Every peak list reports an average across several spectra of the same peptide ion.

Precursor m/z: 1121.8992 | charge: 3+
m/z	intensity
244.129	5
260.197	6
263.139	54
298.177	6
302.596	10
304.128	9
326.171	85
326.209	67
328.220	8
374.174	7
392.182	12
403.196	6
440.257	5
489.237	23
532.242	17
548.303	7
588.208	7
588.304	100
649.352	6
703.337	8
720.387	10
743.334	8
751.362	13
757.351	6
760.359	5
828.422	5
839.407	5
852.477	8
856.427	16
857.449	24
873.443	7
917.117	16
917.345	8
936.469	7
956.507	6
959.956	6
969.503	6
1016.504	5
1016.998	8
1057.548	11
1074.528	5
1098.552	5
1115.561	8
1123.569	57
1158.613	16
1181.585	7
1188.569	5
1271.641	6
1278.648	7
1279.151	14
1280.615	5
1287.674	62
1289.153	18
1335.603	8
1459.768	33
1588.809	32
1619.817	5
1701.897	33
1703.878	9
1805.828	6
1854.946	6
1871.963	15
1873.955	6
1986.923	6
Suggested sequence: SKFVHYCPRTLILNNLEFDHADIFDDLK
Assignment confidence: very likely, 90%
Mods: none | Chemical formula: C154H231N39O44S | Matched intensity: 11% | Backbone bonds with an ion: 8 of 27 | From protein: UDP-N-acetylmuramate--L-alanyl-gamma-D-glutamyl-meso-2,6-diaminoheptandioate ligase (mpl, P37773) | Protein positions: 171-198 | Residues the ladder does not order: S1-R9, T10-L11, N14-E17, D19-H20, A21-D26, L27-K28
Assignments:
| m/z | ion |
|---|---|
| 1123.569 | y19(2+) |
| 1335.603 | y11 |
| 1016.998 | y17(2+)+i |
| 936.469 | y8 |
| 1805.828 | y15 |
| 260.197 | y2 |
| 959.956 | y16(2+) |
| 1016.504 | y17(2+) |
| 1188.569 | y10 |

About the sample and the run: Sample organism: Escherichia coli. The fragmentation method was HCD.